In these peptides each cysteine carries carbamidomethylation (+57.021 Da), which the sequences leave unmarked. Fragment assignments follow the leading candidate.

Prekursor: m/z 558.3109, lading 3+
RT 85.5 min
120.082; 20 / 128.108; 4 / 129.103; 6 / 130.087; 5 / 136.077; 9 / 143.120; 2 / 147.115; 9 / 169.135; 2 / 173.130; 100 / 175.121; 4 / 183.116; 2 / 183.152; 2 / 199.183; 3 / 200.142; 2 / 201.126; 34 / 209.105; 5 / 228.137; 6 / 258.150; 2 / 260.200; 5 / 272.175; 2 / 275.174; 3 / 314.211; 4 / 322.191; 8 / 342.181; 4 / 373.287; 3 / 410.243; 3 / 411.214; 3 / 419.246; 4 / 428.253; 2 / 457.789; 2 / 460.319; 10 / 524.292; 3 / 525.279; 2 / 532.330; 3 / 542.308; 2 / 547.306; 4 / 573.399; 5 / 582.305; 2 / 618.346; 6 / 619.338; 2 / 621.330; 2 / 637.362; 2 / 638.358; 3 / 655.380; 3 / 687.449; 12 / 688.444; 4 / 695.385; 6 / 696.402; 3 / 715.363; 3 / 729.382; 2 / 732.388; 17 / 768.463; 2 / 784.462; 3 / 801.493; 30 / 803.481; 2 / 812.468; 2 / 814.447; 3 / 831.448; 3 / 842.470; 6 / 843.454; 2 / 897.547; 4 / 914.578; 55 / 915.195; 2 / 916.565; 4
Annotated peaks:
immonium F: 120.082
immonium Y: 136.077
y1: 175.121
b2: 209.105
y2: 272.175
b3: 322.191
b4: 419.246
b5: 532.330
y4: 547.306
y5: 618.346
b11-NH3++: 619.338
b6: 695.385
y6-NH3: 715.363
y6: 732.388
y7: 831.448
b7: 842.470
Best match: AHIPLYFVNAQFPR - high, 99%
Chemical formula: C81H117N21O18
Monoisotopic mass: 1671.8885 Da
Error: +13.3 ppm
Matched intensity: 22%
Cleavages seen: 11 of 13
Protein match: Aladin (AAAS, Q9NRG9)
Residues: 480-493
Measured neutral mass: 1671.911 Da
Termini: one end was not made by the enzyme
Residues the ladder does not order: A1-H2, Q11-F12

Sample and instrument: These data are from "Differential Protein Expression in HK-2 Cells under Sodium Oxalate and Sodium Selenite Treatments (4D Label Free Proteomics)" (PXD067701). Sample origin: Homo sapiens. Sample details: strain: HK-2; material: cells. Protease used: trypsin. Mass spectrometer: Q Exactive. Fragmentation method: HCD.